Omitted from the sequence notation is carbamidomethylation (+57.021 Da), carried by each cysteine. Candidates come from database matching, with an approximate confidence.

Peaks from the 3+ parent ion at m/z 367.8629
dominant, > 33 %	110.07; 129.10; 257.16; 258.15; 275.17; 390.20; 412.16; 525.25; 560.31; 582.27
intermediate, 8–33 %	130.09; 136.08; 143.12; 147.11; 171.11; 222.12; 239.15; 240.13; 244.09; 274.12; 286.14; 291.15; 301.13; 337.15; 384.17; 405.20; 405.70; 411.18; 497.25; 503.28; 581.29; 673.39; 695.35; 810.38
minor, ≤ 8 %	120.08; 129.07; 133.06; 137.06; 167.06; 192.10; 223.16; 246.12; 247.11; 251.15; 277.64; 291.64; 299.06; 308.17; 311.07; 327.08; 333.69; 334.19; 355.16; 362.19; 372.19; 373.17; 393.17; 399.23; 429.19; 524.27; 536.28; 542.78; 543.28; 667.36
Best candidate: QYHLGLDQK [0.99]
Modifications: none; Chemical formula: C49H76N14O15; Monoisotopic mass: 1100.5615 Da; Mass error: +4.9 ppm; Backbone bonds with an ion: 6 of 8; Protein match: Beta-glucuronidase (GUSB, P08236); Location: 568-576; Order taken from the database: Q1-H3
Peak labels: Imm-H = 110.07 | y1-H2O = 129.10 | y1-NH3 = 130.09 | Imm-Y = 136.08 | int(LG-CO) = 143.12 | y1 = 147.11 | int(LG) = 171.11 | int(HL-CO) = 223.16 | int(DQ) = 244.09 | int(HL) = 251.15 | y2-H2O = 257.16 | y2-NH3 = 258.15 | b2-H2O = 274.12 | y2 = 275.17 | int(GLD) = 286.14 | b5-H2O 2+ = 291.15 | int(YH) = 301.13 | int(HLG) = 308.17 | parent-NH3 3+ = 362.19 | y3-H2O = 372.19 | y3-NH3 = 373.17 | y3 = 390.20 | int(LGLD) = 399.23 | b7-H2O 2+ = 405.20 | b7-NH3 2+ = 405.70 | b3-H2O = 411.18 | b3-NH3 = 412.16 | b3 = 429.19 | y4 = 503.28 | b4-H2O = 524.27 | b4-NH3 = 525.25 | y5-NH3 = 543.28 | y5 = 560.31 | b5-H2O = 581.29 | b5-NH3 = 582.27 | y6 = 673.39 | b6-NH3 = 695.35 | b7-NH3 = 810.38

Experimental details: The analysed material came from Homo sapiens. Fragmented using HCD.